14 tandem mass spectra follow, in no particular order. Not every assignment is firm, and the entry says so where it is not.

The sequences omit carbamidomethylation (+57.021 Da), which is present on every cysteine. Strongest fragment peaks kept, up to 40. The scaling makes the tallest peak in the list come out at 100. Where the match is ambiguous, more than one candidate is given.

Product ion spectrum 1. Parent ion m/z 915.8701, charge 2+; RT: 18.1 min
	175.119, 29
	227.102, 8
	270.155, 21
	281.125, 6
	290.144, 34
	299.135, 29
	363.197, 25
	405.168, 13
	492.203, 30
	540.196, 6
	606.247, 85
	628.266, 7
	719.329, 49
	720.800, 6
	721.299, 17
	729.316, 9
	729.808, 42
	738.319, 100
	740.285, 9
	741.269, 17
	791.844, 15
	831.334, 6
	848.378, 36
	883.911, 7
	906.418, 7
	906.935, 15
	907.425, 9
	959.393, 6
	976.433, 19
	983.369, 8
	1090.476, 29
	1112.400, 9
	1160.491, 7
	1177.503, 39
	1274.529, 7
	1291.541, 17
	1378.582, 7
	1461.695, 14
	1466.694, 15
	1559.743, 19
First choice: [-17.0265]-QDEPSNSNQEINSDDR
Confidence: high, 99%
Elemental formula: C70H107N23O35 | Calculated mass: 1829.7300 Da
Peak assignments:
| m/z | ion |
|---|---|
| 738.319 | y13++ |
| 606.247 | y5 |
| 719.329 | y6 |
| 729.808 | y13-NH3++ |
| 1177.503 | y10 |
| 848.378 | y7 |
| 290.144 | y2 |
| 492.203 | y4 |
| 299.135 | internal PSN |
| 1090.476 | y9 |
| 175.119 | y1 |
| 976.433 | y8 |
| 1291.541 | y11 |
| 741.269 | b7 |
| 405.168 | y3 |
| 729.316 | y13-H2O++ |
| 1112.400 | b10 |
| 227.102 | internal EP |
| 983.369 | b9 |
| 1160.491 | y10-NH3 |
| 628.266 | internal PSNSNQ |
| 1378.582 | y12 |
| 1274.529 | y11-NH3 |
| 959.393 | y8-NH3 |
| 831.334 | y7-NH3 |
| 281.125 | internal PSN-H2O |
| 540.196 | b5 |

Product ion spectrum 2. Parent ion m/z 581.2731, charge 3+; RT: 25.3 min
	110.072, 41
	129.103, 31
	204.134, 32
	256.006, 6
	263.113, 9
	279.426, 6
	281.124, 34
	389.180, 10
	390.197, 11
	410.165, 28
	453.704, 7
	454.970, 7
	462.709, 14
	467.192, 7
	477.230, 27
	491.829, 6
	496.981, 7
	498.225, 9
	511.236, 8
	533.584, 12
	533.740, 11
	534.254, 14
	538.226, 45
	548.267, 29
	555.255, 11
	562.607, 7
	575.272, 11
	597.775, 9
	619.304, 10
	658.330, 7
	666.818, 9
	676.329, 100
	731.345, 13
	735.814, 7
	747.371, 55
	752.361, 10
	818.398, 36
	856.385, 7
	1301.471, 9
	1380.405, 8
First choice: [+42.0106]-THEGAKEEAAGAASGEGK
Confidence: high, 99%
Elemental formula: C70H112N22O30 | Calculated mass: 1740.7915 Da
Peak assignments:
| m/z | ion |
|---|---|
| 676.329 | y8 |
| 747.371 | y9 |
| 538.226 | b5 |
| 110.072 | immonium H |
| 818.398 | y10 |
| 281.124 | b2 |
| 204.134 | y2 |
| 129.103 | y1-H2O |
| 548.267 | y6 |
| 410.165 | b3 |
| 477.230 | y5 |
| 462.709 | b8++ |
| 731.345 | y16++ |
| 533.584 | y17+++ |
| 390.197 | y4 |
| 533.740 | b10++ |
| 575.272 | precursor-H2O+++ |
| 619.304 | y7 |
| 389.180 | b7-H2O++ |
| 597.775 | b12++ |
| 498.225 | b9++ |
| 666.818 | y15++ |
| 263.113 | b2-H2O |
| 453.704 | b8-H2O++ |
| 467.192 | b4 |

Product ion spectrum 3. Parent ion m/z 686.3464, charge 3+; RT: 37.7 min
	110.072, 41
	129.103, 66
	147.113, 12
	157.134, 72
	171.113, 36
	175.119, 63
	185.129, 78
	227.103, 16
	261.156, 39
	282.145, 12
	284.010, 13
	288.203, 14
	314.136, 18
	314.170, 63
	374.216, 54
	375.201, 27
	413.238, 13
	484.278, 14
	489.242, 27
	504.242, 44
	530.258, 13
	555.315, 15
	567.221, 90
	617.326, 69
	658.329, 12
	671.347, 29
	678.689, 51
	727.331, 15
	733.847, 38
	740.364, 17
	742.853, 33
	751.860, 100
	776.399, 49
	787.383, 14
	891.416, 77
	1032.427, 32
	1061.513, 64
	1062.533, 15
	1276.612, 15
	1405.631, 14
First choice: ALEVAAPESQGLDSSLDGAAR
Confidence: high, 99%
Elemental formula: C85H141N25O34 | Calculated mass: 2056.0073 Da
Peak assignments:
| m/z | ion |
|---|---|
| 751.860 | y15++ |
| 185.129 | b2 |
| 891.416 | y9 |
| 157.134 | a2 |
| 1061.513 | y11 |
| 175.119 | y1 |
| 314.170 | b3 |
| 374.216 | y4 |
| 776.399 | y8 |
| 171.113 | internal VA |
| 742.853 | y15-H2O++ |
| 671.347 | y7-H2O |
| 489.242 | y5 |
| 314.136 | internal PES |
| 227.103 | internal PE |
| 1276.612 | y13 |
| 555.315 | b6 |
| 484.278 | b5 |
| 787.383 | y16++ |
| 413.238 | b4 |

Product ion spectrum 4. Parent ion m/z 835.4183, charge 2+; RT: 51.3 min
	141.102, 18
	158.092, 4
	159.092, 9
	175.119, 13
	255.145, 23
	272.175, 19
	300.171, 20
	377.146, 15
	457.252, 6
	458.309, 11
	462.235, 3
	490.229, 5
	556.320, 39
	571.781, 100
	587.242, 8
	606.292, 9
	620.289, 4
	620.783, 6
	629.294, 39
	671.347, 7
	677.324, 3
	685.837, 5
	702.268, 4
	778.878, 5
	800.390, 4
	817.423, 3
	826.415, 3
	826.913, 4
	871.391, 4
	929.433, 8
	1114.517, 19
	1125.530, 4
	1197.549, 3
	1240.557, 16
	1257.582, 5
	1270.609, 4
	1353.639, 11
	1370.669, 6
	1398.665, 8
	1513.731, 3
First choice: IWLN[+0.9840]GREEDVGQPR
Confidence: high, 99%
Elemental formula: C72H112N22O24 | Calculated mass: 1668.8220 Da
Peak assignments:
| m/z | ion |
|---|---|
| 571.781 | y10++ |
| 629.294 | y11++ |
| 556.320 | y5 |
| 255.145 | y2-NH3 |
| 300.171 | b2 |
| 1114.517 | b9 |
| 1240.557 | y11-NH3 |
| 175.119 | y1 |
| 1353.639 | y12-NH3 |
| 159.092 | immonium W |
| 929.433 | y8 |
| 1398.665 | b12 |
| 671.347 | y6 |
| 1370.669 | y12 |
| 620.783 | y11-NH3++ |
| 457.252 | y4 |
| 685.837 | y12++ |
| 778.878 | y13++ |
| 1257.582 | y11 |
| 158.092 | y1-NH3 |
| 800.390 | y7 |
| 826.913 | precursor-NH3++ |
| 1270.609 | b11 |
| 1125.530 | y10-NH3 |
| 620.289 | y11-H2O++ |
| 826.415 | precursor-H2O++ |
| 677.324 | y12-NH3++ |

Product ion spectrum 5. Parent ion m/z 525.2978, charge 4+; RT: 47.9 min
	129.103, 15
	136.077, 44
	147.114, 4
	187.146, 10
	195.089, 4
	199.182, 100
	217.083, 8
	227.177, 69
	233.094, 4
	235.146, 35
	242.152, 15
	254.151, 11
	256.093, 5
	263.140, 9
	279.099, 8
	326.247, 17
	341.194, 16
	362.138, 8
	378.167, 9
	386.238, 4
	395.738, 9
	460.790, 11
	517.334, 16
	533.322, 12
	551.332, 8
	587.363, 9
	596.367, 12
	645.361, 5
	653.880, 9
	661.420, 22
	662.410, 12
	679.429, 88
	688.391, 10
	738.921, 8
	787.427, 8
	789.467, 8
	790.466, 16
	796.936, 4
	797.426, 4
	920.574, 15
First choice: LLVYDTSDGTLLQPLKGHK
Confidence: high, 99%
Elemental formula: C95H156N24O29 | Calculated mass: 2097.1470 Da
Peak assignments:
| m/z | ion |
|---|---|
| 199.182 | a2 |
| 679.429 | y6 |
| 227.177 | b2 |
| 136.077 | immonium Y |
| 235.146 | internal VY-CO |
| 326.247 | b3 |
| 341.194 | y3 |
| 790.466 | y7-NH3 |
| 517.334 | y9++ |
| 242.152 | internal LQ |
| 129.103 | y1-H2O |
| 920.574 | y8 |
| 533.322 | internal PLKGH |
| 596.367 | y11++ |
| 460.790 | y8++ |
| 688.391 | y13-H2O++ |
| 378.167 | internal VYD |
| 395.738 | y7-NH3++ |
| 263.140 | internal VY |
| 653.880 | y12++ |
| 587.363 | y11-H2O++ |
| 279.099 | internal YD |
| 217.083 | internal DT |
| 738.921 | y14-H2O++ |
| 195.089 | internal GH |
| 147.114 | y1 |

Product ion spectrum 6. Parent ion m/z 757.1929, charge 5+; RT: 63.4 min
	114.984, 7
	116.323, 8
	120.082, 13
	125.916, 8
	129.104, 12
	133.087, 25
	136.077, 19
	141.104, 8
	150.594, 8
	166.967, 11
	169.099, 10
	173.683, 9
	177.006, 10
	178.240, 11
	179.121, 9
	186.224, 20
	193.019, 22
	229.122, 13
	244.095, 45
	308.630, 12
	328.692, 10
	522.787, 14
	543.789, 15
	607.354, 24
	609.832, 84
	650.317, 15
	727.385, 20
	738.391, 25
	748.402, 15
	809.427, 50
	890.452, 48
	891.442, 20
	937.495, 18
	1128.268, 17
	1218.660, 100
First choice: WAVEGLAYLTLDADVKDDFVQDVPALQAMFELAK
Confidence: low, 60%
Peak assignments:
| m/z | ion |
|---|---|
| 1218.660 | y11 |
| 609.832 | y11++ |
| 809.427 | y7 |
| 890.452 | b8 |
| 244.095 | internal QD |
| 738.391 | y6 |
| 607.354 | y5 |
| 727.385 | b7 |
| 136.077 | immonium Y |
| 937.495 | y8 |
| 120.082 | immonium F |
| 229.122 | internal VE |
| 129.104 | y1-H2O |
| 169.099 | internal PA |
| 141.104 | internal PA-CO |

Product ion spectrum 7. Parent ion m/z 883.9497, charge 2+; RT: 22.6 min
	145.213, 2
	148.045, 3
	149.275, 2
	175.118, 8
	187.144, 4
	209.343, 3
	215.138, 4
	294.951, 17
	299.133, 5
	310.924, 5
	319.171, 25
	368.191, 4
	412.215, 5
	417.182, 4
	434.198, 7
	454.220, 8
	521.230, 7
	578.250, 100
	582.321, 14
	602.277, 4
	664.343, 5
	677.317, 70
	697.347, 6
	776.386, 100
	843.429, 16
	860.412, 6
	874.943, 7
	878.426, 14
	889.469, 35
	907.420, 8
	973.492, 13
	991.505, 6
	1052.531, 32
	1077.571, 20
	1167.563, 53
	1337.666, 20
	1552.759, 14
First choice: LTGGTK[+42.0106]DYIVVGSDSGR
Confidence: fairly high, 95%
Elemental formula: C75H123N21O28 | Calculated mass: 1765.8846 Da
Peak assignments:
| m/z | ion |
|---|---|
| 776.386 | y8 |
| 578.250 | y6 |
| 677.317 | y7 |
| 1167.563 | y11 |
| 889.469 | y9 |
| 1052.531 | y10 |
| 319.171 | y3 |
| 1337.666 | y12 |
| 582.321 | b6-H2O |
| 878.426 | b8 |
| 1552.759 | y15 |
| 973.492 | b9-H2O |
| 175.118 | y1 |
| 434.198 | y4 |
| 521.230 | y5 |
| 874.943 | precursor-H2O++ |
| 991.505 | b9 |
| 697.347 | b7-H2O |
| 860.412 | b8-H2O |
| 412.215 | b5-H2O |
| 187.144 | a2 |
| 215.138 | b2 |

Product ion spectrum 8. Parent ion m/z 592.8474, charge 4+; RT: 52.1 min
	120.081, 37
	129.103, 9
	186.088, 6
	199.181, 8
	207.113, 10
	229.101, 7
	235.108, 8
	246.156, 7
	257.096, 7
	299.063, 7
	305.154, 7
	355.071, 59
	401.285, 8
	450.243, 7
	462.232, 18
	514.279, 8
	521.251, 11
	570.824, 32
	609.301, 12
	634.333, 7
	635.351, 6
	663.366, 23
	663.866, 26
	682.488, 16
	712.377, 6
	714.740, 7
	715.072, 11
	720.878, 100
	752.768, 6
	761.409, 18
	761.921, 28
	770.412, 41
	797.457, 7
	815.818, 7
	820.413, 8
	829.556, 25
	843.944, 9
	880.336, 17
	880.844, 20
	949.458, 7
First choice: ILKLTLFVN[+0.9840]GQPRPLESSQVK
Confidence: medium, 80%
Other possibilities: ILKLTLFVNGQ[+0.9840]PRPLESSQVK (very low, 5%)
Too few site-determining ions to place the modification firmly.
Peak assignments (best match):
| m/z | ion |
|---|---|
| 720.878 | y13++ |
| 770.412 | y14++ |
| 120.081 | immonium F |
| 570.824 | y10++ |
| 663.866 | y12++ isotope |
| 829.556 | b7 |
| 663.366 | y12++ |
| 761.409 | y14-H2O++ |
| 682.488 | b6 |
| 715.072 | y19+++ isotope |
| 843.944 | y15++ |
| 129.103 | y1-H2O |
| 199.181 | a2 |
| 714.740 | y19+++ |
| 186.088 | internal GQ |

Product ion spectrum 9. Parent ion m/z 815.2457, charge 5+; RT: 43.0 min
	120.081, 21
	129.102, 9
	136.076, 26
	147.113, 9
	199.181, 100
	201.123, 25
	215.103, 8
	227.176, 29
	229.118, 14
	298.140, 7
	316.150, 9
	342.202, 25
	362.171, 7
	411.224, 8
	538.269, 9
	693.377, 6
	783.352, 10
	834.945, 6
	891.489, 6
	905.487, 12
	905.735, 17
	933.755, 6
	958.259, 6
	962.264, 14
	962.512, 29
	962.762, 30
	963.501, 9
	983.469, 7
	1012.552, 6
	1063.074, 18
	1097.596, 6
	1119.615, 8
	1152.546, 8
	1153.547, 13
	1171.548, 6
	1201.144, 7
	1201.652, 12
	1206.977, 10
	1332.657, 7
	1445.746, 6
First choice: LIDLSIQNYHTFLIYITELLKKLQSTTVMNPYMK
Confidence: fairly high, 90%
Elemental formula: C189H303N43O52S2 | Calculated mass: 4071.1829 Da
Peak assignments:
| m/z | ion |
|---|---|
| 199.181 | a2 |
| 227.176 | b2 |
| 136.076 | immonium Y |
| 201.123 | internal LS |
| 342.202 | b3 |
| 120.081 | immonium F |
| 1063.074 | y18++ |
| 229.118 | internal ID |
| 1153.547 | y10-H2O |
| 1201.652 | y20++ isotope |
| 783.352 | y6 |
| 316.150 | internal DLS |
| 129.102 | y1-H2O |
| 538.269 | y4 |
| 147.113 | y1 |
| 1119.615 | y19++ |
| 1201.144 | y20++ |
| 983.469 | y8 |
| 298.140 | internal DLS-H2O |
| 1012.552 | y17++ |
| 1445.746 | b12 |
| 1171.548 | y10 |
| 891.489 | y15++ |
| 834.945 | y14++ |

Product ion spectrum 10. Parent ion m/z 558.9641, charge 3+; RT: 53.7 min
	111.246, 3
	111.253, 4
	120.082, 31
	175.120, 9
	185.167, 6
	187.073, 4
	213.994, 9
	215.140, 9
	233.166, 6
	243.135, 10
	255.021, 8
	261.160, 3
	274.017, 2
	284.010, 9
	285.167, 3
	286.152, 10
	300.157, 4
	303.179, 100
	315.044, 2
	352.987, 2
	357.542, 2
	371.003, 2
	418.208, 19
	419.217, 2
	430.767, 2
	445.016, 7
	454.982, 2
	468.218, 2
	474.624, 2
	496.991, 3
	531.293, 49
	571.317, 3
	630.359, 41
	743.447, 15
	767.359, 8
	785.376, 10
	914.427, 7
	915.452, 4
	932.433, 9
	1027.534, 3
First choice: LEGIGEGEFLVLDQR
Confidence: high, 99%
Elemental formula: C74H119N19O25 | Calculated mass: 1673.8625 Da
Peak assignments:
| m/z | ion |
|---|---|
| 303.179 | y2 |
| 531.293 | y4 |
| 630.359 | y5 |
| 120.082 | immonium F |
| 418.208 | y3 |
| 743.447 | y6 |
| 243.135 | b2 |
| 785.376 | b8 |
| 286.152 | y2-NH3 |
| 932.433 | b9 |
| 175.120 | y1 |
| 215.140 | a2 |
| 767.359 | b8-H2O |
| 914.427 | b9-H2O |
| 233.166 | internal FL-CO |
| 300.157 | b3 |
| 187.073 | internal EG |
| 261.160 | internal FL |
| 285.167 | y2-H2O |

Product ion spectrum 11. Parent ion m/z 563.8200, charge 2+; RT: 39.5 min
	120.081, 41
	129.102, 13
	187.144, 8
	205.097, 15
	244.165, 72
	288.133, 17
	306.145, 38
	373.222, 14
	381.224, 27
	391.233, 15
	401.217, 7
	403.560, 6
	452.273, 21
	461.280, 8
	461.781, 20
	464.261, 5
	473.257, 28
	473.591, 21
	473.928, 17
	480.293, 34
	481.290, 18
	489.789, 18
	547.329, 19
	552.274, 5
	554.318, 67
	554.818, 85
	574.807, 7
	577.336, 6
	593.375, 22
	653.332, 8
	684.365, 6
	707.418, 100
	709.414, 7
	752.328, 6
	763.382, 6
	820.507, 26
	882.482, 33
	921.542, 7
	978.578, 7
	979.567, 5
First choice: FGTINIVHPK with an M+1 precursor
Confidence: fairly high, 90%
Elemental formula: C53H84N14O13 | Calculated mass: 1124.6342 Da
Peak assignments:
| m/z | ion |
|---|---|
| 707.418 | y6 |
| 554.818 | precursor-H2O++ isotope |
| 244.165 | y2 |
| 554.318 | precursor-H2O++ |
| 120.081 | immonium F |
| 306.145 | b3 |
| 480.293 | y4 |
| 882.482 | b8 |
| 381.224 | y3 |
| 820.507 | y7 |
| 593.375 | y5 |
| 452.273 | y8-H2O++ |
| 461.781 | y8++ isotope |
| 489.789 | y9++ |
| 288.133 | b3-H2O |
| 205.097 | b2 |
| 129.102 | y1-H2O |
| 461.280 | y8++ |
| 978.578 | y9 |
| 921.542 | y8 |
| 401.217 | b4-H2O |
| 464.261 | internal NIVH |

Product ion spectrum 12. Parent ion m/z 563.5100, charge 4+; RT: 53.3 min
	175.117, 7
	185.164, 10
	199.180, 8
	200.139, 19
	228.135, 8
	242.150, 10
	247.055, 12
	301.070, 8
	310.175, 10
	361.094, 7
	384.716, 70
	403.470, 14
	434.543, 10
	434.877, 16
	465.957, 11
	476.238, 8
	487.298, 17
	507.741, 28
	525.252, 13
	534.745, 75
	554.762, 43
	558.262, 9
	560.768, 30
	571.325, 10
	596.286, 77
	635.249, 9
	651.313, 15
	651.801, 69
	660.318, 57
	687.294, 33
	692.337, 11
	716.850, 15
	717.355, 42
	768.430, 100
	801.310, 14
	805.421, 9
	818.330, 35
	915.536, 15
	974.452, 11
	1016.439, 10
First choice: NLSNEEMIQAADELEEMKR with an M+1 precursor
Confidence: low, 40%
Other possibilities: NLSNEEMIQ[+0.9840]AADELEEMKR (very low, 35%); NLSN[+0.9840]EEMIQAADELEEMKR (very low, 10%)
Peak assignments (best match):
| m/z | ion |
|---|---|
| 596.286 | y10++ |
| 651.801 | y11-NH3++ |
| 660.318 | y11++ |
| 717.355 | y12++ isotope |
| 818.330 | b7 |
| 687.294 | b6 |
| 560.768 | y9++ |
| 200.139 | a2 |
| 716.850 | y12++ |
| 651.313 | y11-H2O++ |
| 801.310 | b7-NH3 |
| 525.252 | y8++ |
| 692.337 | y5 |
| 242.150 | internal IQ |
| 558.262 | b5 |
| 805.421 | y6 |
| 228.135 | b2 |
| 175.117 | y1 |

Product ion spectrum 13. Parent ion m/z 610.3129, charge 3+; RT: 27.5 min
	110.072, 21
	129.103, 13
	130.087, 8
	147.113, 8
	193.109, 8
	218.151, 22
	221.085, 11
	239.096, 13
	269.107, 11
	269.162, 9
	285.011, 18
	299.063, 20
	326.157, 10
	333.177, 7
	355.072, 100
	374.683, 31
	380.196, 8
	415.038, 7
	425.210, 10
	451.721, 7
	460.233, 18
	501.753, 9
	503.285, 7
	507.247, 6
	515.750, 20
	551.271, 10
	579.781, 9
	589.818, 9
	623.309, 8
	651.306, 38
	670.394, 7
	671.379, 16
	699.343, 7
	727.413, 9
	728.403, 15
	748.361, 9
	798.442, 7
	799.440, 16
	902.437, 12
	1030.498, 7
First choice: HMRPEPPGQAGPAAVN[+0.9840]AK
Confidence: high, 99%
Elemental formula: C78H125N25O24S | Calculated mass: 1827.9050 Da
Peak assignments:
| m/z | ion |
|---|---|
| 651.306 | b5 |
| 374.683 | b6++ |
| 218.151 | y2 |
| 110.072 | immonium H |
| 515.750 | b9++ |
| 671.379 | y7 |
| 799.440 | y9 |
| 728.403 | y8 |
| 129.103 | y1-H2O |
| 902.437 | b8 |
| 269.107 | b2 |
| 425.210 | b3 |
| 326.157 | b5++ |
| 551.271 | b10++ |
| 748.361 | b6 |
| 579.781 | b11++ |
| 589.818 | y13++ |
| 380.196 | internal PPGQ |
| 147.113 | y1 |
| 130.087 | y1-NH3 |
| 623.309 | a5 |
| 451.721 | b8++ |
| 333.177 | y3 |
| 503.285 | y5 |
| 1030.498 | b9 |
| 699.343 | b14++ |

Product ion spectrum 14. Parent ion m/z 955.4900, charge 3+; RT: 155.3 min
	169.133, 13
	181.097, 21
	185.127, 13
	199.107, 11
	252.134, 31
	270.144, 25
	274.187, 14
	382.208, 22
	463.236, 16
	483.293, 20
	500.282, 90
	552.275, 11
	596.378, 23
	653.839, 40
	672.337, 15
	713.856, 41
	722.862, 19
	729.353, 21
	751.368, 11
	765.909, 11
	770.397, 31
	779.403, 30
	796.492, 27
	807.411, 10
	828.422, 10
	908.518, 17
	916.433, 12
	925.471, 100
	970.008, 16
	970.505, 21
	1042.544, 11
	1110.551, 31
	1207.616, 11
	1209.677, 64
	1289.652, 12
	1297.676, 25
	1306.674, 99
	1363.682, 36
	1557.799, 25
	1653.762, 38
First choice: PTAPNAQTPSHLGATLPVGQPVGGDPEVR with an M+1 precursor
Confidence: fairly high, 90%
Elemental formula: C124H199N37O41 | Calculated mass: 2862.4624 Da
Peak assignments:
| m/z | ion |
|---|---|
| 925.471 | y9 |
| 1306.674 | y13 |
| 500.282 | y4 |
| 713.856 | b15-H2O++ |
| 653.839 | y13++ |
| 1110.551 | y11 |
| 770.397 | b16-H2O++ |
| 252.134 | b3-H2O |
| 779.403 | b16++ |
| 1557.799 | b16 |
| 270.144 | b3 |
| 1297.676 | y26++ |
| 382.208 | internal PVGQ |
| 970.505 | b20++ isotope |
| 181.097 | b2-H2O |
| 729.353 | y7 |
| 722.862 | b15++ |
| 463.236 | y9++ |
| 970.008 | b20++ |
| 274.187 | y2 |
| 1289.652 | y13-NH3 |
| 552.275 | b6 |
| 199.107 | b2 |
| 828.422 | y8 |

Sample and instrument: Organism(s): Homo sapiens. Protease used: trypsin. Fragmentation mode: HCD.